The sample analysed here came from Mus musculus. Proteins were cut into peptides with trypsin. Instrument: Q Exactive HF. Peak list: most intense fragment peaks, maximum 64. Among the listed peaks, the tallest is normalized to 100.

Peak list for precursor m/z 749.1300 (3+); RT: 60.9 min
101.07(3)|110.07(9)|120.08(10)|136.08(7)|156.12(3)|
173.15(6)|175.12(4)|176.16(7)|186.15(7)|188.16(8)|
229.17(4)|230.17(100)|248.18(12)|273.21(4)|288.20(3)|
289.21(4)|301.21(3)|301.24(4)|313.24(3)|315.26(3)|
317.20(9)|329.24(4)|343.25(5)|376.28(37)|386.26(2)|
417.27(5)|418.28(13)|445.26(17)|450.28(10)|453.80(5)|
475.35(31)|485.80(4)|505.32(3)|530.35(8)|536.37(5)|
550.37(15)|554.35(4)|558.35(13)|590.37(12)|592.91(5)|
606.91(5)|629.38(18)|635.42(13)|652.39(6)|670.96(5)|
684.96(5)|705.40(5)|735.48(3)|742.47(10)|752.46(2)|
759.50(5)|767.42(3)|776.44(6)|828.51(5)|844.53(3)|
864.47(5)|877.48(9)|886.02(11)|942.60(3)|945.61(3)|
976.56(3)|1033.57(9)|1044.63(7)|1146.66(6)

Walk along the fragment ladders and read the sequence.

Precursor (3+) at m/z 749.1300: neutral mass 2244.368 Da.

y ions, from the C-terminus, starting at water plus a proton (19.018):
y1 376.28: +357.26 = K(+229.16)
y2 475.35: +99.07 = V
y3 590.37: +115.02 = D
y4 705.40: +115.03 = D
y5 776.44: +71.04 = A
y6 877.48: +101.04 = T
y7 976.56: +99.08 = V
y8 1033.57: +57.01 = G
y9 1146.66: +113.09 = L/I
Step from the final y ion to the whole peptide (MH+): 1098.72 = residues left unassigned

Stepping through the b ions from the N-terminus, beginning from a proton (1.007):
b1 317.20: +316.19 = S with the terminal +229.16
b2 445.26: +128.06 = Q
b3 558.35: +113.09 = L/I
b4 629.38: +71.03 = A
b5 742.47: +113.09 = L/I

Joining the ladders at b 742.47 and y 1146.66: 357.25 = K(+229.16)

The spectrum matches [+229.1629]-SQIALK[+229.1629]LGVTADDVK[+229.1629], whose calculated mass is 2244.366 Da. The ladders do not distinguish L from I.

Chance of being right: 99%
Assignments: 230.17 is whole tag | 376.28 is y1 | 475.35 is y2 | 629.38 is b4 | 445.26 is b2 | 550.37 is b6++ | 635.42 is b8++ | 558.35 is b3 | 590.37 is y3 | 886.02 is b13++ | 742.47 is b5 | 877.48 is y6 | 1033.57 is y8 | 317.20 is b1 | 530.35 is a3 | 776.44 is y5 | 1146.66 is y9 | 606.91 is b7++ | 417.27 is a2 | 705.40 is y4 | 828.51 is b12++ | 684.96 is b9++ | 289.21 is a1 | 735.48 is b10++ | 101.07 is immonium Q | 844.53 is y12++ | 976.56 is y7 | 752.46 is y10++